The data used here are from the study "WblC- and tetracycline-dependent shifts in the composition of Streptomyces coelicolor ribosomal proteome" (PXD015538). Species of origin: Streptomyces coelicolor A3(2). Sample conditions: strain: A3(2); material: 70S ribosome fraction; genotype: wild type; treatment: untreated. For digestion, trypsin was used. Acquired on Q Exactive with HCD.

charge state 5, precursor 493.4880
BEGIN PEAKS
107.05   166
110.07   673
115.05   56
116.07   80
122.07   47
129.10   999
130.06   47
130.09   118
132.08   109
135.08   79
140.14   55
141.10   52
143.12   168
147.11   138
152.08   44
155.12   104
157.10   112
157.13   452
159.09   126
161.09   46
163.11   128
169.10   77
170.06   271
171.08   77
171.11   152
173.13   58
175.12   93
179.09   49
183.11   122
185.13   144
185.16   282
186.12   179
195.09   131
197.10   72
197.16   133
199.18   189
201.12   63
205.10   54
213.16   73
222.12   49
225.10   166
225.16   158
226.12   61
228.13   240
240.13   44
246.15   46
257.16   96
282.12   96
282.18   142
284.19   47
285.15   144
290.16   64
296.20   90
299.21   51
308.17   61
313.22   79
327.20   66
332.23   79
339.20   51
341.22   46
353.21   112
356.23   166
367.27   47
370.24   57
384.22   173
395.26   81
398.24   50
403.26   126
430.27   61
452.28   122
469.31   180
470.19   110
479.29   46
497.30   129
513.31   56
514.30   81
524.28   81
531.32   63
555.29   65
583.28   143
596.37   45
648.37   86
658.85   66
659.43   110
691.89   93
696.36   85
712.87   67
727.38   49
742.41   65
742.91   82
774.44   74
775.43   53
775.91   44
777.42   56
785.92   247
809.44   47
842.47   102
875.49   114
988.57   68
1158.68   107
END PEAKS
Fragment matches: y1 = 147.11 | y3 = 332.23 | y4 = 403.26 | y5 = 531.32 | y7 = 774.44 | y8 = 875.49 | y9 = 988.57 | y11 = 1158.68 | y12++ = 648.37 | y13++ = 691.89 | y14++ = 742.41 | y15++ = 785.92 | y15+++ = 524.28 | y16++ = 842.47 | b2 = 213.16 | b4 = 327.20 | b6 = 497.30 | b7 = 596.37 | y1-H2O = 129.10 | y1-NH3 = 130.09 | y5-NH3 = 514.30 | y15-NH3++ = 777.42 | b6-H2O = 479.29 | a2 = 185.16 | a4 = 299.21 | a6 = 469.31 | int(LGG) = 228.13 | int(AGK) = 257.16 | int(SHG) = 282.12 | int(VAI) = 284.19 | int(GGLG) = 285.15 | int(HGL) = 308.17 | int(LGGL) = 341.22 | immonium H = 110.07 | y14++ M+1 = 742.91
Match: VLGGLGVAIISTSHGLLTDKQAGKK
Posterior probability: 0.99
Mods: none
Formula: C109H191N31O33
Calculated mass: 2462.4221 Da
Error: -7.5 ppm
Share of listed intensity explained: 44%
Cleavages seen: 17 of 24
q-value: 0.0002
Species: Streptomyces coelicolor